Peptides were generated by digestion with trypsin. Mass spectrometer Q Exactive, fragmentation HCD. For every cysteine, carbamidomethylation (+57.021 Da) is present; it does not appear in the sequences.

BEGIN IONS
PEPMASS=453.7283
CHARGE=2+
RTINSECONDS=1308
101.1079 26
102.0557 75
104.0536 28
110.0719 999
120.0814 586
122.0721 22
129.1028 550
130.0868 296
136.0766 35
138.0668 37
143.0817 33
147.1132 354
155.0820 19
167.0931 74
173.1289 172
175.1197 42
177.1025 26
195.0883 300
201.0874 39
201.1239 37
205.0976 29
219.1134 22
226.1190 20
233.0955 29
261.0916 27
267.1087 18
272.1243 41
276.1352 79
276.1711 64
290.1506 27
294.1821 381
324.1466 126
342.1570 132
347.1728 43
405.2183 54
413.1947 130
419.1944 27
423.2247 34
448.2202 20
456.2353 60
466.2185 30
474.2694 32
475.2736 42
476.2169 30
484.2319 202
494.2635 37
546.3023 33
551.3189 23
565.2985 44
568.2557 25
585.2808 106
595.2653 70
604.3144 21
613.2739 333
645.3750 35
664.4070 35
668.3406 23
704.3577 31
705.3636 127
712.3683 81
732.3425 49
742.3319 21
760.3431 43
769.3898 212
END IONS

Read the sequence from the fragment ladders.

With a charge of 2+, the precursor at m/z 453.7283 amounts to 905.442 Da as a neutral molecule.

Series: y; read from: C-terminus; start: water plus a proton (19.018):
y1 147.1132: +128.0954 = K
y2 294.1821: +147.0689 = F
y3 423.2247: +129.0426 = E
y4 494.2635: +71.0388 = A
y5 565.2985: +71.0350 = A
y6 712.3683: +147.0698 = F
y7 769.3898: +57.0215 = G
MH+ - last y ion: 137.06 = H

Series: b; read from: N-terminus; start: a proton (1.007):
b2 195.0883: +194.0810 = tentatively G + H, order unknown
b3 342.1570: +147.0687 = F
b4 413.1947: +71.0377 = A
b5 484.2319: +71.0372 = A
b6 613.2739: +129.0420 = E
b7 760.3431: +147.0692 = F
Last b ion to MH+ minus water: 128.10 = K

The peptide comes out as HGFAAEFK, calculated mass 905.440 Da.

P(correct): 0.99
Peak labels: 101.11 is immonium K; 102.06 is immonium E; 110.07 is immonium H; 120.08 is immonium F; 129.10 is y1-H2O; 130.09 is y1-NH3; 143.08 is AA internal; 147.11 is y1; 167.09 is a2; 177.10 is GF-CO internal; 195.09 is b2; 201.09 is AE internal; 205.10 is GF internal; 219.11 is FA internal; 272.12 is AAE internal; 276.14 is GFA internal; 276.17 is y2-H2O; 290.15 is FAA internal; 294.18 is y2; 324.15 is b3-H2O; 342.16 is b3; 347.17 is GFAA internal; 405.22 is y3-H2O; 413.19 is b4; 419.19 is FAAE internal; 423.22 is y3; 456.24 is a5; 466.22 is b5-H2O; 484.23 is b5; 494.26 is y4; 565.30 is y5; 585.28 is a6; 595.27 is b6-H2O; 613.27 is b6; 712.37 is y6; 742.33 is b7-H2O; 760.34 is b7; 769.39 is y7